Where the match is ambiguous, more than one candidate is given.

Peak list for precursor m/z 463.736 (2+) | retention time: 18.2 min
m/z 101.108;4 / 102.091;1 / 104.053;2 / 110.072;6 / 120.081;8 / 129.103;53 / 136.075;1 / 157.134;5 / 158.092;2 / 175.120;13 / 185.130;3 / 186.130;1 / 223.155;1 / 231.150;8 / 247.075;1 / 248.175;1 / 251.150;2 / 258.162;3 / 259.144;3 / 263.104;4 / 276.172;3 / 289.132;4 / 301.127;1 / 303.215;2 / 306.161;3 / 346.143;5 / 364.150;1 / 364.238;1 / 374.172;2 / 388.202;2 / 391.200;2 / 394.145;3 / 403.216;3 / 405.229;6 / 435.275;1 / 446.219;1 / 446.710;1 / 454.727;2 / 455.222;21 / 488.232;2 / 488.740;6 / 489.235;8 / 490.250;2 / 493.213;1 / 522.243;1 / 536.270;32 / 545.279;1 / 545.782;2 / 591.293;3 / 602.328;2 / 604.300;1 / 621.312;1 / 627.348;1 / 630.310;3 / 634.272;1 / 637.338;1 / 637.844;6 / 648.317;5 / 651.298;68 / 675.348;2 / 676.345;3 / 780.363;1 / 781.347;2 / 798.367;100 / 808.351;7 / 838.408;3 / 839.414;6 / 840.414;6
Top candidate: KFDMVMR (confident, 99%)
Bond coverage: 6 of 6; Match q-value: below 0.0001; Source protein: Phenylacetate-coenzyme A ligase, putative (DVU_3253, Q726B2); Organism: Nitratidesulfovibrio vulgaris; Order not shown by the fragments: none
Interpreted peaks:
* 798.367 = y6
* 651.298 = y5
* 536.270 = y4
* 455.222 = prec-NH3++
* 175.120 = y1
* 120.081 = F immonium
* 405.229 = y3
* 346.143 = int. DMV
* 289.132 = y2-NH3
* 101.108 = a1
* 263.104 = int. FD
* 306.161 = y2
* 394.145 = int. FDM
* 276.172 = b2
* 258.162 = b2-H2O
* 259.144 = b2-NH3
* 391.200 = b3
* 104.053 = M immonium
* 158.092 = y1-NH3
* 781.347 = y6-NH3
* 374.172 = b3-NH3
* 454.727 = prec-H2O++
* 388.202 = y3-NH3
* 634.272 = y5-NH3
* 780.363 = y6-H2O
* 247.075 = int. DM
* 522.243 = b4
* 621.312 = b5
* 248.175 = a2
* 493.213 = int. FDMV

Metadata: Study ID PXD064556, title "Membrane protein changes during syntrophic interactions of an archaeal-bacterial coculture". Organisms in this study: Nitratidesulfovibrio vulgaris str. Hildenborough and Methanococcus maripaludis S2. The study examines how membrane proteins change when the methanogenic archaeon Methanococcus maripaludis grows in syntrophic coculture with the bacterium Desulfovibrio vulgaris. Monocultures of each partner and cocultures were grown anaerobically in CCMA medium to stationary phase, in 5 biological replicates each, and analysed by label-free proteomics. Sample conditions: material: whole cells; medium: CCMA medium, anaerobic, 37 °C; time: stationary phase. Protein digestion was performed with trypsin. The mass spectrometer used was Orbitrap Exploris 480, with HCD as the fragmentation method.